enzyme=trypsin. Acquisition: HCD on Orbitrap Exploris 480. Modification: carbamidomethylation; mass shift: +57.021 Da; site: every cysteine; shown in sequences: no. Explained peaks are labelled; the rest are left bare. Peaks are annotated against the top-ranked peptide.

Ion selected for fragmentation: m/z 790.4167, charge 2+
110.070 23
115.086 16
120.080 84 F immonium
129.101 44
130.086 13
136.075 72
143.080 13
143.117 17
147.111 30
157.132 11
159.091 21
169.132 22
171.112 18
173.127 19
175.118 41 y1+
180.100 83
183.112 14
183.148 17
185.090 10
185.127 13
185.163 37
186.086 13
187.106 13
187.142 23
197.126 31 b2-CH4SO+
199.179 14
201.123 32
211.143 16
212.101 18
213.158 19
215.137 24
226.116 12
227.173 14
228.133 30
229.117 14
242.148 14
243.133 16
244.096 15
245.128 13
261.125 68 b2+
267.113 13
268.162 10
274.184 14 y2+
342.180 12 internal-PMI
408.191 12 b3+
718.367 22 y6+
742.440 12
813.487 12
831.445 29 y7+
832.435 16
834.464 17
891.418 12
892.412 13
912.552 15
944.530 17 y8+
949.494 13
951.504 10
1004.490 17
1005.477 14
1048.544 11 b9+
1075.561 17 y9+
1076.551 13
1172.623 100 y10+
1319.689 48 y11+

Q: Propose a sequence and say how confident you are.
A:
1. IM(+15.99)FPMIISVEEVR: very high, 99%

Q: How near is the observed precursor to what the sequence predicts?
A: The theoretical m/z is 790.4148, which gives an error of +2.5 ppm.

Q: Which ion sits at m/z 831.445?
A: m/z 831.445, ion y7+, the last 7 residues (ISVEEVR), charge 1+.

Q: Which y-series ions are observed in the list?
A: y1, y2, y6, y7, y8, y9, y10 and y11.

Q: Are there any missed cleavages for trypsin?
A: None present.